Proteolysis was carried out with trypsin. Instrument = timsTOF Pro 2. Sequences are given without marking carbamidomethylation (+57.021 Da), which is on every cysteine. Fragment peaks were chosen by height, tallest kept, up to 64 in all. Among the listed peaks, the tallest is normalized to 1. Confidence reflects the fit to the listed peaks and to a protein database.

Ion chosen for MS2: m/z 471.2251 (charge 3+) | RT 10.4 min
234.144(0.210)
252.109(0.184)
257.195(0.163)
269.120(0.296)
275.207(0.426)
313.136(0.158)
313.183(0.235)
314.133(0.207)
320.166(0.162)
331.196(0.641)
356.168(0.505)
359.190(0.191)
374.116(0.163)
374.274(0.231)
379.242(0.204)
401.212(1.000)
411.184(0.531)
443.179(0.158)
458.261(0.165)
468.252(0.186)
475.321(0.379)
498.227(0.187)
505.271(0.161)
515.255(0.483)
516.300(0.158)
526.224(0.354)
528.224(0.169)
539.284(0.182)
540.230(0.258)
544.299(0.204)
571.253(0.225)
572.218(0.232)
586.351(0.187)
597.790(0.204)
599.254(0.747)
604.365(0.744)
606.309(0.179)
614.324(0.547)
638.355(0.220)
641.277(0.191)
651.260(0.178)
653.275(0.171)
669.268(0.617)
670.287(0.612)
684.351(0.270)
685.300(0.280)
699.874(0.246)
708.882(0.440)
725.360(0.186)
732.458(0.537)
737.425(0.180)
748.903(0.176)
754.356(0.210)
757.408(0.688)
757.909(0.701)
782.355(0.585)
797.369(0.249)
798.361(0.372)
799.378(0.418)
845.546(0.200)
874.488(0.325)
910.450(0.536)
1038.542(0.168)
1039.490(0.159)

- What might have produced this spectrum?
  #1 AFHNEAQVNPER, probability 99%

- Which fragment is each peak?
  401.21  y(3)
515.26  y(4)
614.32  y(5)
356.17  b(3)
599.25  b(5)
670.29  b(6)
798.36  b(7)
498.23  y(4)-NH3
725.36  y(6)-NH3
1039.49  y(9)-NH3
653.28  b(6)-NH3